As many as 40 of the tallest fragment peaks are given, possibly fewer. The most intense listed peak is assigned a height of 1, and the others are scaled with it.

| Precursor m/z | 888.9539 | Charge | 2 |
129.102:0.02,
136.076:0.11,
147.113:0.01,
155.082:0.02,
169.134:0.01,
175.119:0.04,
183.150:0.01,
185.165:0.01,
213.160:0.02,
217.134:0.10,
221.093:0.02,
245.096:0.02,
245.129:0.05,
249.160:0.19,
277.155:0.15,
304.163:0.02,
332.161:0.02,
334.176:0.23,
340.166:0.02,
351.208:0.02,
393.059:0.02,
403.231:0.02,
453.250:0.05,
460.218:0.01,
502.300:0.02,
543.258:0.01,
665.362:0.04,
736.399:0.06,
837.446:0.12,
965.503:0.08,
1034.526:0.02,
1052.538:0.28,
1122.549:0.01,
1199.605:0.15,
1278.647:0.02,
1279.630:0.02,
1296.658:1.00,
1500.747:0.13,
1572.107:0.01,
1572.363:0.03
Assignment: IYGFPFSQTAYVVER
Match confidence: confident
Next best: none found
Mods: none
Theoretical neutral mass: 1775.8883 Da
Bonds covered: 13 of 14
Protein: Dynein light intermediate chain (A0A3Q0KLQ5)
Precursor neutral mass: 1775.893 Da
Order not shown by the fragments: I1-Y2
Peaks accounted for:
136.08 imm. Y
175.12 y1
217.13 int(FP-CO)
221.09 int(YG)
245.13 int(FP)
249.16 a2
277.16 b2
304.16 y2
332.16 int(PFS)
334.18 b3
403.23 y3
460.22 int(PFSQ)
502.30 y4
665.36 y5
736.40 y6
837.45 y7
965.50 y8
1034.53 y9-H2O
1052.54 y9
1199.61 y10
1278.65 y11-H2O
1279.63 y11-NH3
1296.66 y11
1500.75 y13

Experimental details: The sample was taken from Schistosoma mansoni. Conditions of this sample: material: esophageal fragment; time: adult, 45 days after mouse infection. Protease: trypsin.